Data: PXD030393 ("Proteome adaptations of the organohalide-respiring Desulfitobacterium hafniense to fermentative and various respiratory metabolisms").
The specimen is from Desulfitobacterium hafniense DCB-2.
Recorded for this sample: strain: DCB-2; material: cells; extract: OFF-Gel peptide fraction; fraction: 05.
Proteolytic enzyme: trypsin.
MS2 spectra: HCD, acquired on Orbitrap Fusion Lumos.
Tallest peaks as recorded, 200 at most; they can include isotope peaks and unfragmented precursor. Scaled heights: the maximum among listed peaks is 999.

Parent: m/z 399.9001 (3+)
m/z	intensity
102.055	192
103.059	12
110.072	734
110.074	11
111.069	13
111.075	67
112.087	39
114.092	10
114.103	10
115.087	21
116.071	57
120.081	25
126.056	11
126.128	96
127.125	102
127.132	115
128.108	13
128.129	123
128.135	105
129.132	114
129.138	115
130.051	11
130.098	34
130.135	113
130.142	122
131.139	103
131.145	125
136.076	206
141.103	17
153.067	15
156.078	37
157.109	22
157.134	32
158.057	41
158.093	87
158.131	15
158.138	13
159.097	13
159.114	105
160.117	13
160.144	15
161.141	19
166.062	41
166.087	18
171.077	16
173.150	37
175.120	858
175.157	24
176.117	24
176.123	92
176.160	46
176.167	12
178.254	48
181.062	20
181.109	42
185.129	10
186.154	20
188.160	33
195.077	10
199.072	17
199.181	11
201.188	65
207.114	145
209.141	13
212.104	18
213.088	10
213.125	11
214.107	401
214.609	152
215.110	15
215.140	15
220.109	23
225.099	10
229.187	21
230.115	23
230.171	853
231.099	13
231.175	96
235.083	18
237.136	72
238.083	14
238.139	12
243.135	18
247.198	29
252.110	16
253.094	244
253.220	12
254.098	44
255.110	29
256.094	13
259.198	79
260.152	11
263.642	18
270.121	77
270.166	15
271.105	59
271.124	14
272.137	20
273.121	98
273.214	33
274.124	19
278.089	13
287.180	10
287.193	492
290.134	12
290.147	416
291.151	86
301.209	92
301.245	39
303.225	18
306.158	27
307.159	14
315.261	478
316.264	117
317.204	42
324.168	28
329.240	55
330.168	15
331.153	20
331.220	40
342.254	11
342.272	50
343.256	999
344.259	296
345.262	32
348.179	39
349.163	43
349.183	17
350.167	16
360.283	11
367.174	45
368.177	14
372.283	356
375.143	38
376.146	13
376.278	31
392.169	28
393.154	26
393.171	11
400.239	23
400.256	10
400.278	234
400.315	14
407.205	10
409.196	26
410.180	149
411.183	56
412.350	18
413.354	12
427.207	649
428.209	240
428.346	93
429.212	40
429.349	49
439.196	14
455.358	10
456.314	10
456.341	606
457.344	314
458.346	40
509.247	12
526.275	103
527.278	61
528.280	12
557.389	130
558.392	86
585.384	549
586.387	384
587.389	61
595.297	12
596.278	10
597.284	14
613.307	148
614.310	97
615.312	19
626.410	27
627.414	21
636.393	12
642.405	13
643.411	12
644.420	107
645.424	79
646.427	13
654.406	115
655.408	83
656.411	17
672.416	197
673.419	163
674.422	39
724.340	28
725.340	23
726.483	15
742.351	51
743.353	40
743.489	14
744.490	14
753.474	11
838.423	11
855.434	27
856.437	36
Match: [TMT6plex]-ILESVHDR 99%
Formula: C49[13C]4H89N14[15N]O16 | Monoisotopic mass: 1196.6716 Da | Cleavages seen: 7 of 7 | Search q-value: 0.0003 | Residues whose order the peaks leave open: none
Peaks accounted for:
102.055: imm E
103.059: imm E isotope
110.072: imm H
111.075: imm H isotope
112.087: imm R-NH3
126.128: reporter ion
127.125: reporter ion
127.132: reporter ion
128.129: reporter ion
128.135: reporter ion
129.132: reporter ion
129.138: reporter ion
130.135: reporter ion
130.142: reporter ion
131.139: reporter ion
131.145: reporter ion
157.109: y1-H2O
158.093: y1-NH3
159.097: y1-NH3 isotope
175.120: y1
176.123: y1 isotope
209.141: VH-CO internal
214.107: y3++
214.609: y3++ isotope
215.110: y3++ 2nd isotope
215.140: LE-CO internal
225.099: HD-CO internal
230.171: intact tag
231.175: intact tag isotope
237.136: VH internal
238.139: VH internal isotope
243.135: LE internal
253.094: HD internal
254.098: HD internal isotope
263.642: y4++
272.137: y2-H2O
273.121: y2-NH3
274.124: y2-NH3 isotope
290.147: y2
291.151: y2 isotope
306.158: SVH-H2O internal
315.261: a1
316.264: a1 isotope
324.168: SVH internal
330.168: LES internal
343.256: b1
344.259: b1 isotope
345.262: b1 2nd isotope
409.196: y3-H2O
410.180: y3-NH3
411.183: y3-NH3 isotope
427.207: y3
428.209: y3 isotope
428.346: a2
429.212: y3 2nd isotope
429.349: a2 isotope
439.196: SVHD internal
456.341: b2
457.344: b2 isotope
458.346: b2 2nd isotope
509.247: y4-NH3
526.275: y4
527.278: y4 isotope
528.280: y4 2nd isotope
557.389: a3
558.392: a3 isotope
585.384: b3
586.387: b3 isotope
587.389: b3 2nd isotope
595.297: y5-H2O
596.278: y5-NH3
613.307: y5
614.310: y5 isotope
615.312: y5 2nd isotope
644.420: a4
645.424: a4 isotope
646.427: a4 2nd isotope
654.406: b4-H2O
655.408: b4-H2O isotope
656.411: b4-H2O 2nd isotope
672.416: b4
673.419: b4 isotope
674.422: b4 2nd isotope
724.340: y6-H2O
725.340: y6-H2O isotope
742.351: y6
743.353: y6 isotope
753.474: b5-H2O
855.434: y7